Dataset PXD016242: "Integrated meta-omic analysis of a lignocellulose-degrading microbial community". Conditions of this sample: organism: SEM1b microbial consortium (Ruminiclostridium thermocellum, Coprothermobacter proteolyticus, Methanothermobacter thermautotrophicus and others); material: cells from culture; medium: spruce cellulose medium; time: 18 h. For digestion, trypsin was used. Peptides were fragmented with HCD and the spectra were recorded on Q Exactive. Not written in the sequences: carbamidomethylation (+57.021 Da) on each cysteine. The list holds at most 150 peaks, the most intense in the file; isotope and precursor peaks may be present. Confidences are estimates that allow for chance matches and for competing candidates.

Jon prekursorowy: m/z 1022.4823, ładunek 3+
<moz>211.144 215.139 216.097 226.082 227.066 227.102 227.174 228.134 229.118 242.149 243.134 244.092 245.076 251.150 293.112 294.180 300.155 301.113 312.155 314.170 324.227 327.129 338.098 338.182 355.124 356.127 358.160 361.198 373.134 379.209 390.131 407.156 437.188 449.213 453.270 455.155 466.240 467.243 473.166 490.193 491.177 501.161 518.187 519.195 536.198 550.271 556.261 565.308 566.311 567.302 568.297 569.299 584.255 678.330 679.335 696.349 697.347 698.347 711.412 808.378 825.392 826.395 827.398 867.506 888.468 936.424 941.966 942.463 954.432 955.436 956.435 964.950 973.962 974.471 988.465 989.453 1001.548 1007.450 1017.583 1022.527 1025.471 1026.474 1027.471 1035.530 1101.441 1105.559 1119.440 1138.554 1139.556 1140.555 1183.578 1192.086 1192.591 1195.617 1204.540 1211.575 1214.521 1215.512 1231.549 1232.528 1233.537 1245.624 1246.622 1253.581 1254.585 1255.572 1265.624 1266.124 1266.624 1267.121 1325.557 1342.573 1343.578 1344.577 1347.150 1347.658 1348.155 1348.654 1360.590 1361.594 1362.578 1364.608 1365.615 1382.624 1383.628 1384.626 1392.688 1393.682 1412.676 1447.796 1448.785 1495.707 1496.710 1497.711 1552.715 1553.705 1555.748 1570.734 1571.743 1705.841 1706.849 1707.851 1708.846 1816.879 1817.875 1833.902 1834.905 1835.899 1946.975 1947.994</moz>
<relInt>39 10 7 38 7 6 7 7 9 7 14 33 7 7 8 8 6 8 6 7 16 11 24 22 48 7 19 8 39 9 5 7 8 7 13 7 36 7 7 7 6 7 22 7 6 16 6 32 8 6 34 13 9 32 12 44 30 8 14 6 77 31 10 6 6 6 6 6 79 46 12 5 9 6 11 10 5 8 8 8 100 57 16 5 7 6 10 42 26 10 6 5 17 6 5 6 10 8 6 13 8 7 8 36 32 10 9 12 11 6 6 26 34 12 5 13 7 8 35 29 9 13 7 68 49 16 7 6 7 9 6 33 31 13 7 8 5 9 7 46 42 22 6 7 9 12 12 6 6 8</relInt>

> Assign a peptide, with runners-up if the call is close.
{"ENEYFGNQHIQPLIEDLAEEMVQYR": "99%"}

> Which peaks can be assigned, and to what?
mz,ion
338.182,y2 +YR
466.240,y3 +Q
565.308,y4 +V
696.349,y5 +M
825.392,y6 +E
954.432,y7 +E
1025.471,y8 +A
1138.554,y9 +L
1253.581,y10 +D
1382.624,y11 +E
1495.707,y12 +I
1705.841,y14 +PL
1833.902,y15 +Q
1946.975,y16 +I
1192.086,y20(2+)
1265.624,y21(2+) +F
1347.150,y22(2+) +Y
244.092,b2 +EN
373.134,b3 +E
536.198,b4 +Y
1119.440,b9
1232.528,b10 +I
1360.590,b11 +Q
1570.734,b13 +PL
449.213,y3-NH3
936.424,y7-H2O
1007.450,y8-H2O
1816.879,y15-NH3
1183.578,y20-NH3(2+)
226.082,b2-H2O
227.066,b2-NH3
355.124,b3-H2O
518.187,b4-H2O
1101.441,b9-H2O
1214.521,b10-H2O
1342.573,b11-H2O
1552.715,b13-H2O
1553.705,b13-NH3
216.097,a2
1204.540,a10
211.144,int(PL)
215.139,int(IE-CO)
227.174,int(LI)
228.134,int(VQ)
229.118,int(DL)
242.149,int(IQ)
243.134,int(IE)
245.076,int(ED)
251.150,int(HI)
293.112,int(EY)
300.155,int(DLA)
314.170,int(LAE)
324.227,int(PLI)
358.160,int(IED)
379.209,int(QHI)
390.131,int(EEM)
407.156,int(NEY)
437.188,int(GNQH)
453.270,int(PLIE)
568.297,int(PLIED)
356.127,b3-H2O iso1
467.243,y3 iso1
519.195,b4-H2O iso1
566.311,y4 iso1
569.299,int(PLIED) iso1
697.347,y5 iso1
698.347,y5 iso2
826.395,y6 iso1
827.398,y6 iso2
955.436,y7 iso1
956.435,y7 iso2
1026.474,y8 iso1
1027.471,y8 iso2
1139.556,y9 iso1
1140.555,y9 iso2
1233.537,b10 iso1
1254.585,y10 iso1
1266.124,y21(2+) iso1
1266.624,y21(2+) iso2
1267.121,y21(2+) iso3
1343.578,b11-H2O iso1
1344.577,b11-H2O iso2
1347.658,y22(2+) iso1
1348.155,y22(2+) iso2
1348.654,y22(2+) iso3
1361.594,b11 iso1
1383.628,y11 iso1
1384.626,y11 iso2
1496.710,y12 iso1
1497.711,y12 iso2
1571.743,b13 iso1
1706.849,y14 iso1
1707.851,y14 iso2
1708.846,y14 iso3
1817.875,y15-NH3 iso1
1834.905,y15 iso1
1835.899,y15 iso2
1947.994,y16 iso1

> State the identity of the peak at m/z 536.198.
The annotation at m/z 536.198 is b4, which stands for the first 4 residues (ENEY), charge 1+.

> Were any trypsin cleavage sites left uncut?
None present.